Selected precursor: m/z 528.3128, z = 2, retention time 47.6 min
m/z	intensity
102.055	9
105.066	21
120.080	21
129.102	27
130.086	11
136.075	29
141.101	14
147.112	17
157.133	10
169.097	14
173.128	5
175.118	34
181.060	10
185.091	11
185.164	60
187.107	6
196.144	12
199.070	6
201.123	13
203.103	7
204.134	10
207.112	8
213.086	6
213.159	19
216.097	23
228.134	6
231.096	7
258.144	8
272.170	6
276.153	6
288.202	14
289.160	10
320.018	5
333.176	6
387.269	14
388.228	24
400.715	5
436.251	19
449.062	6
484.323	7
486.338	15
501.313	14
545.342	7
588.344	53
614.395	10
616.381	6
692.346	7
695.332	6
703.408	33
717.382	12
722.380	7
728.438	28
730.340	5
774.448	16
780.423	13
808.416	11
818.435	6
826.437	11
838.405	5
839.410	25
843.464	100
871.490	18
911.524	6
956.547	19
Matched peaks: [(843.464, "y7"), (185.164, "a2"), (175.118, "y1"), (728.438, "y6"), (213.159, "b2"), (956.547, "y8"), (486.338, "y4"), (387.269, "y3"), (288.202, "y2"), (826.437, "y7-17"), (614.395, "y5")]
Suggested sequence: VLDNQVVLR (0.99)
Modified residues: none | Elemental formula: C46H82N14O14 | Precursor mass error: -2.3 ppm | Share of listed intensity explained: 33% | Source protein: Arginase (VC_A0030, Q9KND5) | Species: Vibrio cholerae | Observed mass: 1054.611 Da | Order not shown by the fragments: none

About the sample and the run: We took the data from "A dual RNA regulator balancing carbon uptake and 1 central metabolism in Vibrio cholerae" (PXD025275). This one is from Vibrio cholerae O1 biovar El Tor str. N16961. The digest was prepared with trypsin. The instrument in this experiment was Q Exactive Plus; ions were fragmented by HCD.